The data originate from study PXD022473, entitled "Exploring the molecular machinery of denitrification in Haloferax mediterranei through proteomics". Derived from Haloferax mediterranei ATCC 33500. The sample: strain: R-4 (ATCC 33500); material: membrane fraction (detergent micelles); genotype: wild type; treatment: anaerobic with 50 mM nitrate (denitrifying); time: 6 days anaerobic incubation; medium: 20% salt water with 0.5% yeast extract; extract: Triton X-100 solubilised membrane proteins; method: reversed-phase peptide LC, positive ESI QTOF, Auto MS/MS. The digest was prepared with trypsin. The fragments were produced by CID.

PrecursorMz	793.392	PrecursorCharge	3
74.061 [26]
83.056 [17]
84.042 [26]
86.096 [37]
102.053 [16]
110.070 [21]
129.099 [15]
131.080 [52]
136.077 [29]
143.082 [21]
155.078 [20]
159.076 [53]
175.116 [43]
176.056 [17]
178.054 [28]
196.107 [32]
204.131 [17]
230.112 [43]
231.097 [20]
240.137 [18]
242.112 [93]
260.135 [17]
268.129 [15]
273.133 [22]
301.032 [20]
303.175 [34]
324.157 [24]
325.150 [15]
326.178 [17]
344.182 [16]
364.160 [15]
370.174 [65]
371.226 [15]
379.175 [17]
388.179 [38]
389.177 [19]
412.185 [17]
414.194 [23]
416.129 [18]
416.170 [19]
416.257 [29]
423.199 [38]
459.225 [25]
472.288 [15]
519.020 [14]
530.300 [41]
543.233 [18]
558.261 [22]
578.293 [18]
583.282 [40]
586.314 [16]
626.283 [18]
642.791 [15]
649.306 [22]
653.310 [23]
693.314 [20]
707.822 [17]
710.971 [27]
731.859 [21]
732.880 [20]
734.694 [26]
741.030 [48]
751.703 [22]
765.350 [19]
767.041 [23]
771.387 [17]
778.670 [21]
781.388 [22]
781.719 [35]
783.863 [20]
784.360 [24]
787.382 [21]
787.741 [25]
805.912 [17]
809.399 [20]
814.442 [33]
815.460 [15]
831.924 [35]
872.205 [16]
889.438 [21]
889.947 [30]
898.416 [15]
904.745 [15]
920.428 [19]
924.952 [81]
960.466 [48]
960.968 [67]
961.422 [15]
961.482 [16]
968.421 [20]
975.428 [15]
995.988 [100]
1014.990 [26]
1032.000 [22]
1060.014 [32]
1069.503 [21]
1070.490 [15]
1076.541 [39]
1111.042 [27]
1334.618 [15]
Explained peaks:
imm T 74.061
imm L/I 86.096
imm E 102.053
a(2) 131.080
b(2) 159.076
y(1) 175.116
int. TGA 230.112
b(3)-H2O 242.112
y(2) 303.175
b(5)-H2O 370.174
int. LKE 371.226
b(5) 388.179
y(3) 416.257
b(6) 459.225
y(4) 530.300
b(13)-H2O^2 578.293
b(8)-H2O 583.282
b(14)-H2O^2 642.791
y(12)^2 731.859
precursor-H2O^3 787.382
y(7) 814.442
y(14)^2 831.924
y(15)^2 889.438
y(15)^2 13C 889.947
b(11)-H2O 898.416
y(16)^2 924.952
y(17)^2 960.466
y(17)^2 13C 960.968
y(18)^2 995.988
y(20)^2 1060.014
y(9) 1076.541
y(11) 1334.618
Matches:
1. GTTGAAAADSLKEEFDGNLNIQR, probability 99%
PTMs: none; Molecular formula: C99H160N30O38; Monoisotopic mass: 2377.1510 Da; Bond coverage: 15 of 22; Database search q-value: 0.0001; Measured neutral mass: 2377.154 Da